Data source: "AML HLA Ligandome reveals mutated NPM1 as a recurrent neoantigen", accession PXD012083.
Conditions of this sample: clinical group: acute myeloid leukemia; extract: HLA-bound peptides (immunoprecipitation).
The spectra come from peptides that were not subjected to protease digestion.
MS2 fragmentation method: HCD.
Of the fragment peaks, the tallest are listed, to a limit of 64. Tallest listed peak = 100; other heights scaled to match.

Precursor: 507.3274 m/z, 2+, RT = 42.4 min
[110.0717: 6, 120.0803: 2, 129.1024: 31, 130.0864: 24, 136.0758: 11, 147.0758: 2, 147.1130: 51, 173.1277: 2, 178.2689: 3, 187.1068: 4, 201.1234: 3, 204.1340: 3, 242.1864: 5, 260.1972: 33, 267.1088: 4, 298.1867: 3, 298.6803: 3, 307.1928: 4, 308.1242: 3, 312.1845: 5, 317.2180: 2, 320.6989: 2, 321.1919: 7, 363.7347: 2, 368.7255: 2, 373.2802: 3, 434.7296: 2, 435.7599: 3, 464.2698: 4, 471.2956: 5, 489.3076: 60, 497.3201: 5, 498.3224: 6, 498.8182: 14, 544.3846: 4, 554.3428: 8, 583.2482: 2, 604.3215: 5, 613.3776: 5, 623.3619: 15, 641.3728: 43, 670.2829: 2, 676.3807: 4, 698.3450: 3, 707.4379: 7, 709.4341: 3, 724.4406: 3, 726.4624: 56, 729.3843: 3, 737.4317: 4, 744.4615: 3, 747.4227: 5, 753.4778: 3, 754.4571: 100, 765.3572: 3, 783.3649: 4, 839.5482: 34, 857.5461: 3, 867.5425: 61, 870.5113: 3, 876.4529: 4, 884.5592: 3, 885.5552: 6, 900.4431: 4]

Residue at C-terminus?
The residue is lysine (K).

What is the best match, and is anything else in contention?
RLVQGSILK (very likely)

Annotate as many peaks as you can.
129.1024 y1-H2O, 130.0864 y1-NH3, 147.1130 y1, 173.1277 internal SI-CO, 201.1234 internal SI, 242.1864 y2-H2O, 260.1972 y2, 312.1845 b6-H2O²⁺, 321.1919 b6²⁺, 368.7255 b7-H2O²⁺, 373.2802 y3, 497.3201 b4, 498.3224 parent-H2O²⁺, 498.8182 parent-NH3²⁺, 554.3428 b5, 613.3776 a6, 623.3619 b6-H2O, 641.3728 b6, 726.4624 a7, 737.4317 b7-NH3, 744.4615 y7, 754.4571 b7, 839.5482 a8, 857.5461 y8, 867.5425 b8
Probably co-isolated: SGYYKVLGK [z=2] - 204.1340 y2, 308.1242 b3, 317.2180 y3, 544.3846 y5, 870.5113 y7